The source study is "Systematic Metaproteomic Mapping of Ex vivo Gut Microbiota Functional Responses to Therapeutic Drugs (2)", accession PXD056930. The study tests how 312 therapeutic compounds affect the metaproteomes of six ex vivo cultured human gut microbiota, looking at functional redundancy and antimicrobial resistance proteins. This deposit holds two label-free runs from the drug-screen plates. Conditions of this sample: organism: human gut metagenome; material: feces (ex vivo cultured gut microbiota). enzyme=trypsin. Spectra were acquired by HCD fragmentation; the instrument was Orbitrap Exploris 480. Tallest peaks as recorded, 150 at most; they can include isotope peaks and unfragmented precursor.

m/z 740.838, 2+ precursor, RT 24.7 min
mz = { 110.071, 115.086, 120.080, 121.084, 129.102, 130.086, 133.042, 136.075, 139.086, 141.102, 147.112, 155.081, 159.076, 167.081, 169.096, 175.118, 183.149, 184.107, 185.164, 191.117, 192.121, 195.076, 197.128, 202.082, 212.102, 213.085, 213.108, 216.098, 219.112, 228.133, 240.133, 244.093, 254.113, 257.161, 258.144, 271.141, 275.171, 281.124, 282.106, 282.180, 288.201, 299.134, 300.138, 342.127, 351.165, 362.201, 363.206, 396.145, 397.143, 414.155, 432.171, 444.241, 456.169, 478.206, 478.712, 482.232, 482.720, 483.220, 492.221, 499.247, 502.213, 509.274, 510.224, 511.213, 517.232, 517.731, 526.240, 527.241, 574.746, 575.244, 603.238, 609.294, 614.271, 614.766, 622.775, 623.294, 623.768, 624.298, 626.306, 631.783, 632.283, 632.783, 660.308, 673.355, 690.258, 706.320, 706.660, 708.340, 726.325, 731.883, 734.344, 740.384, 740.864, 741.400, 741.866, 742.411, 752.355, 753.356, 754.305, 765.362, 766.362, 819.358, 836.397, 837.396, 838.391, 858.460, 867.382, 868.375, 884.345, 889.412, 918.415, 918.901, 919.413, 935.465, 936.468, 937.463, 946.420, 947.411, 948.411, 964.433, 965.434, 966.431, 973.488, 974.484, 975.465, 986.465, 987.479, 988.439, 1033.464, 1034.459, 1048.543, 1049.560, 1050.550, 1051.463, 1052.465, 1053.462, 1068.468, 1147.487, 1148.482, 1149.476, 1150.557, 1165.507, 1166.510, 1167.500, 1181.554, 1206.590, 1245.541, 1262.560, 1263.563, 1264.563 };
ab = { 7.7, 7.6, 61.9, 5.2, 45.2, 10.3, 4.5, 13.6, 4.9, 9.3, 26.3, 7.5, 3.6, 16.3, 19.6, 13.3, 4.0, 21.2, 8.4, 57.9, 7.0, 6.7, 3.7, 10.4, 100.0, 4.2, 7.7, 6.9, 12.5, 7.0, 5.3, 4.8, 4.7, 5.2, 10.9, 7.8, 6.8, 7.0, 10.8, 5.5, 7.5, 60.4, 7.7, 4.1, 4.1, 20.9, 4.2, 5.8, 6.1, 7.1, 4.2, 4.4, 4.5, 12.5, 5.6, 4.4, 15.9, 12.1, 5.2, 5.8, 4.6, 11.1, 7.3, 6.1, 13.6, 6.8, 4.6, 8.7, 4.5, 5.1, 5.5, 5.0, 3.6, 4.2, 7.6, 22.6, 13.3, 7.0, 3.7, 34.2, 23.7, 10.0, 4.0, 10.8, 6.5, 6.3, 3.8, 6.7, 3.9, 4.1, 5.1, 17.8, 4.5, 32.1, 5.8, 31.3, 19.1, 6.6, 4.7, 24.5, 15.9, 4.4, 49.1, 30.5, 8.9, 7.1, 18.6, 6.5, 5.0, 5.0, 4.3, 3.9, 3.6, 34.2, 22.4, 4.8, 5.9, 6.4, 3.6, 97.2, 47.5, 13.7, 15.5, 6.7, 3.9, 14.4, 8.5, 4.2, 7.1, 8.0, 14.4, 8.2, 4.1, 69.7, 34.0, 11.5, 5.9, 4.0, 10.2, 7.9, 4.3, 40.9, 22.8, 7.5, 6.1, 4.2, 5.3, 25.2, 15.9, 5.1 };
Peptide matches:
#1 AFPNSPDENFSQK 0.99
Modifications: none; Chemical formula: C65H93N17O23; Monoisotopic mass: 1479.6630 Da; Matched intensity: 58%; Bonds covered: 10 of 12; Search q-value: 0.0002
Annotated peaks: {"147.112": "y1", "275.171": "y2", "362.201": "y3", "509.274": "y4", "752.355": "y6", "867.382": "y7", "964.433": "y8", "482.720": "y8++", "1051.463": "y9", "526.240": "y9++", "1165.507": "y10", "1262.560": "y11", "631.783": "y11++", "219.112": "b2", "129.102": "y1-H2O", "130.086": "y1-NH3", "257.161": "y2-H2O", "258.144": "y2-NH3", "734.344": "y6-H2O", "946.420": "y8-H2O", "947.411": "y8-NH3", "1033.464": "y9-H2O", "1147.487": "y10-H2O", "1148.482": "y10-NH3", "574.746": "y10-NH3++", "1245.541": "y11-NH3", "622.775": "y11-H2O++", "191.117": "a2", "184.107": "internal PN-CO", "202.082": "internal NS", "212.102": "internal PN", "213.085": "internal PD", "216.098": "internal SQ", "244.093": "internal EN", "281.124": "internal PNS-H2O", "299.134": "internal PNS", "342.127": "internal PDE", "456.169": "internal PDEN", "511.213": "internal PNSPD", "603.238": "internal PDENF", "120.080": "imm F", "121.084": "imm F M+1", "192.121": "a2 M+1", "213.108": "internal PN M+1", "300.138": "internal PNS M+1", "363.206": "y3 M+1", "483.220": "y8++ M+1", "575.244": "y10-NH3++ M+1", "632.283": "y11++ M+1", "632.783": "y11++ M+2", "753.356": "y6 M+1", "948.411": "y8-NH3 M+1", "965.434": "y8 M+1", "966.431": "y8 M+2", "1034.459": "y9-H2O M+1", "1052.465": "y9 M+1", "1053.462": "y9 M+2", "1149.476": "y10-NH3 M+1", "1166.510": "y10 M+1", "1263.563": "y11 M+1", "1264.563": "y11 M+2"}